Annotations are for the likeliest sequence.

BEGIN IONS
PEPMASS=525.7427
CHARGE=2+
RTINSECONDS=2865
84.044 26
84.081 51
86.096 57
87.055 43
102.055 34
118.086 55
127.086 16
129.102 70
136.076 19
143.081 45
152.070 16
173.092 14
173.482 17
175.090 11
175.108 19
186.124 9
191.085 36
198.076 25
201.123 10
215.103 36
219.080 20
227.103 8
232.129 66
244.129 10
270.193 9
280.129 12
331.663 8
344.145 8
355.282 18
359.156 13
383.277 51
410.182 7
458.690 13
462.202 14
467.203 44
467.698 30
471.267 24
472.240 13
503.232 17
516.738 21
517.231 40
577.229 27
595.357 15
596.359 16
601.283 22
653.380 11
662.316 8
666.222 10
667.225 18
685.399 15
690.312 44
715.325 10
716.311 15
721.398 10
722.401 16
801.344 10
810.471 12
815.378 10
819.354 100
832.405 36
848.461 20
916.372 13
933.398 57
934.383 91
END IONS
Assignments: 118.086 y1 +V; 232.129 y2 +N; 832.405 y7; 219.080 b2 +SM; 462.202 b4 +KD; 577.229 b5 +D; 690.312 b6 +L; 819.354 b7 +E; 410.182 b7++; 933.398 b8 +N; 467.203 b8++; 215.103 y2-NH3; 344.145 y3-NH3; 815.378 y7-NH3; 801.344 b7-H2O; 916.372 b8-NH3; 458.690 b8-NH3++; 191.085 a2; 662.316 a6; 516.738 parent-H2O++; 517.231 parent-NH3++; 244.129 KD internal; 359.156 KDD internal; 472.240 KDDL internal; 84.044 immonium E-H2O; 84.081 immonium K-NH3; 86.096 immonium L/I; 87.055 immonium N; 102.055 immonium E
Putative IDs:
1) SMKDDLENV | 99%
Mods: none
Molecular formula: C42H71N11O18S
Calculated mass: 1049.4699 Da
Organism: Homo sapiens
Precursor neutral mass: 1049.471 Da
Order not shown by the fragments: S1-M2, K3-D4

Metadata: Sample source (organism): Homo sapiens. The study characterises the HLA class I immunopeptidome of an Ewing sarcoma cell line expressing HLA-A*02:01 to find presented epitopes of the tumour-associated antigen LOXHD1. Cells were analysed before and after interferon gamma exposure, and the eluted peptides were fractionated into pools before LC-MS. Sample details: run type: fraction series; strain: SK-N-MC expressing HLA-A*02:01; material: cells; health: Ewing sarcoma; treatment: interferon gamma; dose: 100 IU/mL; time: 24 h; extract: HLA class I peptides (bb7.2 immunoprecipitation); fraction: 5. Was there a digestion step? No, the peptides were measured without protease treatment. Setup: Orbitrap Fusion, HCD.